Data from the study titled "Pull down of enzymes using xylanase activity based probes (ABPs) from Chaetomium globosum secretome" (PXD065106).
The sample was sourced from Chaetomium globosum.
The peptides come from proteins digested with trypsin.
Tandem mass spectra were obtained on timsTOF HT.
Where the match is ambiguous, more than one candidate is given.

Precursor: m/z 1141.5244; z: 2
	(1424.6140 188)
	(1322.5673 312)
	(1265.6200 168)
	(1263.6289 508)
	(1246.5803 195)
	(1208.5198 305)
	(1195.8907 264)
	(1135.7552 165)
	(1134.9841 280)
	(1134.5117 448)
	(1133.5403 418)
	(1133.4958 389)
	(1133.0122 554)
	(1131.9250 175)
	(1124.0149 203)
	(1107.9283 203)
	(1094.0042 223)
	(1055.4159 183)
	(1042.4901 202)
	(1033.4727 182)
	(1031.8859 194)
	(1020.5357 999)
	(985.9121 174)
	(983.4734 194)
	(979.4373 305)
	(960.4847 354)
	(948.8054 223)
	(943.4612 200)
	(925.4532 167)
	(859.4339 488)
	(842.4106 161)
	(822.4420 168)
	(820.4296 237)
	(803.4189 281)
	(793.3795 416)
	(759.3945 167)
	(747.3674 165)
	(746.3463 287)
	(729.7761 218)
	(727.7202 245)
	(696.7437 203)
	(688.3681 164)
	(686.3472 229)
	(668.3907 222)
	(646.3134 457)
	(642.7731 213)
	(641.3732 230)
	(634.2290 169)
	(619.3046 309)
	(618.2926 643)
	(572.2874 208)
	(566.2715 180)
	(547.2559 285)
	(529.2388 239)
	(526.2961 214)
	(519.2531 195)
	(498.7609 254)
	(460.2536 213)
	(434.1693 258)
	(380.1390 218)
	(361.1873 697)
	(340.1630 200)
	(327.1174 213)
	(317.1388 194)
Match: AM(ox)SQIAQLTNNDDAFGEVADR (99%)
Theoretical neutral mass: 2281.0281 Da | Precursor mass error: +2.7 ppm | Bonds covered: 12 of 20 | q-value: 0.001 | Protein's organism: Chaetomium globosum
Peaks accounted for:
	(1424.6140 188) "unknown"
	(1322.5673 312) "y12+"
	(1265.6200 168) "unknown"
	(1263.6289 508) "unknown"
	(1246.5803 195) "unknown"
	(1208.5198 305) "y11+"
	(1195.8907 264) "unknown"
	(1135.7552 165) "unknown"
	(1134.9841 280) "unknown"
	(1134.5117 448) "unknown"
	(1133.5403 418) "unknown"
	(1133.4958 389) "unknown"
	(1133.0122 554) "p-NH3++"
	(1131.9250 175) "unknown"
	(1124.0149 203) "unknown"
	(1107.9283 203) "unknown"
	(1094.0042 223) "unknown"
	(1055.4159 183) "unknown"
	(1042.4901 202) "unknown"
	(1033.4727 182) "unknown"
	(1031.8859 194) "unknown"
	(1020.5357 999) "unknown"
	(985.9121 174) "unknown"
	(983.4734 194) "unknown"
	(979.4373 305) "y9+"
	(960.4847 354) "b9+"
	(948.8054 223) "unknown"
	(943.4612 200) "b9-NH3+"
	(925.4532 167) "unknown"
	(859.4339 488) "b8+"
	(842.4106 161) "b8-NH3+"
	(822.4420 168) "unknown"
	(820.4296 237) "unknown"
	(803.4189 281) "unknown"
	(793.3795 416) "y7+"
	(759.3945 167) "unknown"
	(747.3674 165) "unknown"
	(746.3463 287) "b7+"
	(729.7761 218) "unknown"
	(727.7202 245) "unknown"
	(696.7437 203) "unknown"
	(688.3681 164) "unknown"
	(686.3472 229) "unknown"
	(668.3907 222) "unknown"
	(646.3134 457) "y6+"
	(642.7731 213) "unknown"
	(641.3732 230) "unknown"
	(634.2290 169) "unknown"
	(619.3046 309) "unknown"
	(618.2926 643) "b6+"
	(572.2874 208) "unknown"
	(566.2715 180) "unknown"
	(547.2559 285) "b5+"
	(529.2388 239) "b5-H2O+"
	(526.2961 214) "unknown"
	(519.2531 195) "unknown"
	(498.7609 254) "unknown"
	(460.2536 213) "y4+"
	(434.1693 258) "b4+"
	(380.1390 218) "unknown"
	(361.1873 697) "y3+"
	(340.1630 200) "unknown"
	(327.1174 213) "unknown"
	(317.1388 194) "unknown"